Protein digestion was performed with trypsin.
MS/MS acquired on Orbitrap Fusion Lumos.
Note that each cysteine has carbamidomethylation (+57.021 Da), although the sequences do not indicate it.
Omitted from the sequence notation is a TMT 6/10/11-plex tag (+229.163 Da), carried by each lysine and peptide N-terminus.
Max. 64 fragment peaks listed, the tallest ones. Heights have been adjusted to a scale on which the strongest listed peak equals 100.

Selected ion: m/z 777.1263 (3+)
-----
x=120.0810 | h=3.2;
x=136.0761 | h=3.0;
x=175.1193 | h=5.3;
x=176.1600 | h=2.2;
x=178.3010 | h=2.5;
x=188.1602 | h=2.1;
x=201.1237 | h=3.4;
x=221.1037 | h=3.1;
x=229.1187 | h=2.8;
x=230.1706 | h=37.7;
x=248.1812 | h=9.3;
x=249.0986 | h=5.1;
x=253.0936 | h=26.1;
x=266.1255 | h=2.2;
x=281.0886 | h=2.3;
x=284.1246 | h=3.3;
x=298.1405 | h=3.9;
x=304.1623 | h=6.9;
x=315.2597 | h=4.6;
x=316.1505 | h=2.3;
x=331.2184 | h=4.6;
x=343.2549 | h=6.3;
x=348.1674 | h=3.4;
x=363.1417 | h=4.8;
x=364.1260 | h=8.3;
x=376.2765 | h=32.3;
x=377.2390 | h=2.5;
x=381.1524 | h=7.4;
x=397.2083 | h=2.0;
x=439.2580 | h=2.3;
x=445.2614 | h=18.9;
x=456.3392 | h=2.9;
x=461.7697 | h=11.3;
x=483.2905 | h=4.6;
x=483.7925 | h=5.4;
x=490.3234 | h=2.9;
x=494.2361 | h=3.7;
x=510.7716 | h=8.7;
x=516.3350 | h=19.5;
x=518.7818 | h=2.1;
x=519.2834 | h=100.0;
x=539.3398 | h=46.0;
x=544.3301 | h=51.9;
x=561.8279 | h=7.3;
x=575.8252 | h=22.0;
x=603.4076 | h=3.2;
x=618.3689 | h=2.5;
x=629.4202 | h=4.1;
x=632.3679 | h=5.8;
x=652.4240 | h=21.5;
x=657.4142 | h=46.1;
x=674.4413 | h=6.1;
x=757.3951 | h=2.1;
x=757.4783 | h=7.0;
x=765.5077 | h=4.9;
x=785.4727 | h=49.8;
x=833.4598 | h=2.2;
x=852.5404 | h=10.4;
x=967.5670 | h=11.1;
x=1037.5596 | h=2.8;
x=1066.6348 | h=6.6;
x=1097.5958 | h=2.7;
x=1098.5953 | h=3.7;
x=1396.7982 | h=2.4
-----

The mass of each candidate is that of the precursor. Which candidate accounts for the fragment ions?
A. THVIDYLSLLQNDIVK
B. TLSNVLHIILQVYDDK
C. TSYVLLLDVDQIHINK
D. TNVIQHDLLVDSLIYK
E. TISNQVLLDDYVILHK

The answer is D. Series b and y, matched ions: 2 for A, 2 for B, 4 for C, 17 for D and 2 for E.

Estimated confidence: high
Peaks accounted for: Y immonium (136.0761), int(SL) (201.1237), int(DL) (229.1187), whole tag (230.1706), int(HD) (253.0936), int(QH) (266.1255), int(DSL-H2O) (298.1405), int(DSL) (316.1505), b1 (331.2184), y1 (376.2765), int(QHD) (381.1524), b2 (445.2614), b6^2 (461.7697), int(IQHD) (494.2361), b7-NH3^2 (510.7716), a3 (516.3350), b7^2 (519.2834), y2 (539.3398), b3 (544.3301), b8^2 (575.8252), a4 (629.4202), b9^2 (632.3679), y3 (652.4240), b4 (657.4142), a5 (757.4783), y4 (765.5077), b5 (785.4727), y5 (852.5404), y6 (967.5670), b7 (1037.5596), y7 (1066.6348)